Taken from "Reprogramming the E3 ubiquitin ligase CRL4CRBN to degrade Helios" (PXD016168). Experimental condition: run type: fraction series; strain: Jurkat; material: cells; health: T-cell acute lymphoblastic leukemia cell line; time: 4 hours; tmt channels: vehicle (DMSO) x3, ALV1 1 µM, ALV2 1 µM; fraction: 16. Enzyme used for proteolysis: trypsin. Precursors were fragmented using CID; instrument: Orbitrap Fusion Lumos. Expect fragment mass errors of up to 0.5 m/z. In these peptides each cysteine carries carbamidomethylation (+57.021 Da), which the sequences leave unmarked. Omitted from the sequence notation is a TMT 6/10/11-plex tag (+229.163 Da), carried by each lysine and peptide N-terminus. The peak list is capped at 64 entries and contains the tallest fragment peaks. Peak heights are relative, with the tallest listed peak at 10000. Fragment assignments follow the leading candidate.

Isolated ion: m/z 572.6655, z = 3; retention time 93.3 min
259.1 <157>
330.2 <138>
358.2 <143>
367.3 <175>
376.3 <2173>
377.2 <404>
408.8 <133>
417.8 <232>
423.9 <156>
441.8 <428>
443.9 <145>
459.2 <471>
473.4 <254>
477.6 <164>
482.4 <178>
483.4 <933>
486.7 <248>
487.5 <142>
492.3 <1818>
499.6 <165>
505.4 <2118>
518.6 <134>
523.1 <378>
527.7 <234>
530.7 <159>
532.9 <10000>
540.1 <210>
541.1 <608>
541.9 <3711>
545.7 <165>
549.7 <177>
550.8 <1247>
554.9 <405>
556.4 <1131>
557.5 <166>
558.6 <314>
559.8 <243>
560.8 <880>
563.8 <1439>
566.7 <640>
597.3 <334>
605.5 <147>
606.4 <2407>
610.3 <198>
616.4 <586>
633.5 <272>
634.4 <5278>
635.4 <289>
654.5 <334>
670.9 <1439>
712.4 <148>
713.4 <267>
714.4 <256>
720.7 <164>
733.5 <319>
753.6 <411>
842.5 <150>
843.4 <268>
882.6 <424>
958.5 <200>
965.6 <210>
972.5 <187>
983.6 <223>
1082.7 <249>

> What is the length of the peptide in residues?
It has 11 residues.

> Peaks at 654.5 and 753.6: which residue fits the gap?
With a residue mass of 99.1, valine (V) matches the gap of 99.1.

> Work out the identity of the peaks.
376.3 (y1); 417.8 (y5²⁺); 441.8 (b6²⁺); 473.4 (y6-H2O²⁺); 483.4 (b7-H2O²⁺); 492.3 (b7²⁺); 505.4 (y2); 532.9 (b8-H2O²⁺); 541.9 (b8²⁺); 606.4 (b9²⁺); 616.4 (y3-H2O); 634.4 (y3); 635.4 (y3 iso1); 654.5 (b4); 733.5 (y4); 753.6 (b5); 882.6 (b6); 965.6 (b7-H2O); 983.6 (b7); 1082.7 (b8)

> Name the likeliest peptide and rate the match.
EPVVVETVEEK, probability 0.99

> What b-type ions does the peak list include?
b4, b5, b6, b7, b8 and b9.

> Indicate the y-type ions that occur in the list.
y1, y2, y3, y4 and y5.